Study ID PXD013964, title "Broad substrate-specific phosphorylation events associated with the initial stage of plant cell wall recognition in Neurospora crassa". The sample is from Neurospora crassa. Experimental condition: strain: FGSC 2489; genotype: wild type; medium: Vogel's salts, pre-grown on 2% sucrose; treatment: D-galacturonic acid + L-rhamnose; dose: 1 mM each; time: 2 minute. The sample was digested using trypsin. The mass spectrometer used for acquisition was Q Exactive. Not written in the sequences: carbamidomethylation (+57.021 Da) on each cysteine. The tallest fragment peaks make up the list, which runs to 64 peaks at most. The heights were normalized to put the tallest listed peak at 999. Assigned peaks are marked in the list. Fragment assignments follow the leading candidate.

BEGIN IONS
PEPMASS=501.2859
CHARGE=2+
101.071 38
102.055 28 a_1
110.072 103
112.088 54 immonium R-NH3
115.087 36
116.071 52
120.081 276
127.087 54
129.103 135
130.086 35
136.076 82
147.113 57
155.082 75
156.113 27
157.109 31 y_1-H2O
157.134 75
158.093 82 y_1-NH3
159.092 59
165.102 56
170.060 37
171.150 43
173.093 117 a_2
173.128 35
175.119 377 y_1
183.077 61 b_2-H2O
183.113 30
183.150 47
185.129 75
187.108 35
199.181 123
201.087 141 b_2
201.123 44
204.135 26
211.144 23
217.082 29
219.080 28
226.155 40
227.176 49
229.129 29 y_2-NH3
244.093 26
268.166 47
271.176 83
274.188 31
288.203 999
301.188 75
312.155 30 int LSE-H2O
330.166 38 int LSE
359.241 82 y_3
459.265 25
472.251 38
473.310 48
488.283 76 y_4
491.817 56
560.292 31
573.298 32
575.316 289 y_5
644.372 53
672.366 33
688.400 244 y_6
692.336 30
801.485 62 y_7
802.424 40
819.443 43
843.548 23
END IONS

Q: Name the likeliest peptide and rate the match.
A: EAILSEIAR
Certainty: very strong

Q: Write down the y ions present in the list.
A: y1, y3, y4, y5, y6 and y7.

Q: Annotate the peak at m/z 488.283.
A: The peak at m/z 488.283 comes from y_4, that is, the last 4 residues (EIAR), charge 1+.

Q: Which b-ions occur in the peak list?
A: b2.

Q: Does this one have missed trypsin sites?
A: The peptide contains none.